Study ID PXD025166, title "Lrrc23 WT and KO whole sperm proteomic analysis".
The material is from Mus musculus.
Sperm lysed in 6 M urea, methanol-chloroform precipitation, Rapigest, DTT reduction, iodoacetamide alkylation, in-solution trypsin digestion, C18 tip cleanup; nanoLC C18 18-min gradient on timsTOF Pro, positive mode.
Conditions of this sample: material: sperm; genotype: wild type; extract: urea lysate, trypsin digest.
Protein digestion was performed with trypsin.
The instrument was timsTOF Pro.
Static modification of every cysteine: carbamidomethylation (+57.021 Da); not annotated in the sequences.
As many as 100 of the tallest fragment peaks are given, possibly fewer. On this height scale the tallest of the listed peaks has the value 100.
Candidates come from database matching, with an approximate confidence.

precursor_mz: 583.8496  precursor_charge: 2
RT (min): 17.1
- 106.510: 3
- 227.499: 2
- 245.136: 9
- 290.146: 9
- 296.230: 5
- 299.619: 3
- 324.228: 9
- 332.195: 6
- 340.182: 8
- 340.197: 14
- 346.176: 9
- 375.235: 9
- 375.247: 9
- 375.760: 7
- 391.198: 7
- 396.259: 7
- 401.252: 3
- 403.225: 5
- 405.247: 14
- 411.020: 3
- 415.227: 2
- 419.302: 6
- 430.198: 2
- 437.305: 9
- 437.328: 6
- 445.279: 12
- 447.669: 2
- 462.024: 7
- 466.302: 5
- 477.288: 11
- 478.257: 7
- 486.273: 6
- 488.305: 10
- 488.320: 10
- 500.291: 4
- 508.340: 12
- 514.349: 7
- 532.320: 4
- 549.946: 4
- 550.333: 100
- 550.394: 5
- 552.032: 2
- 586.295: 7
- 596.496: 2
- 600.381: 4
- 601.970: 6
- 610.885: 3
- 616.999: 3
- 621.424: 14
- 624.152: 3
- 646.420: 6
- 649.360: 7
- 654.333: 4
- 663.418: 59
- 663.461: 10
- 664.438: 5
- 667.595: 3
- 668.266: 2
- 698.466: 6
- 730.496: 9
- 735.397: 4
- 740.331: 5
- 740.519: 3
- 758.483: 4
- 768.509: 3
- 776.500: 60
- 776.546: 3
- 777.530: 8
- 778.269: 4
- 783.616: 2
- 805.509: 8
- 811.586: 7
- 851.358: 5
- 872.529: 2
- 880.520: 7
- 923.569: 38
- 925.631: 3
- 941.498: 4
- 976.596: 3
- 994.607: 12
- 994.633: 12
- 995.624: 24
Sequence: TAAFLLPILAH (confident)
Modifications: none
Elemental formula: C57H91N13O13
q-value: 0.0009
Protein: ATP-dependent RNA helicase DDX4 (Ddx4, Q61496)
Residues: 312-322
Species: Mus musculus
Measured neutral mass: 1165.685 Da
Order not fixed by the main ion series: T1-A2, P7-I8, L9-H11
Peak assignments:
340.197 → y3 +LAH
550.333 → y5 +PI
663.418 → y6 +L
776.500 → y7 +L
923.569 → y8 +F
994.607 → y9 +A
391.198 → b4
486.273 → b5-H2O
324.228 → int. LLP
332.195 → int. AFL
445.279 → int. AFLL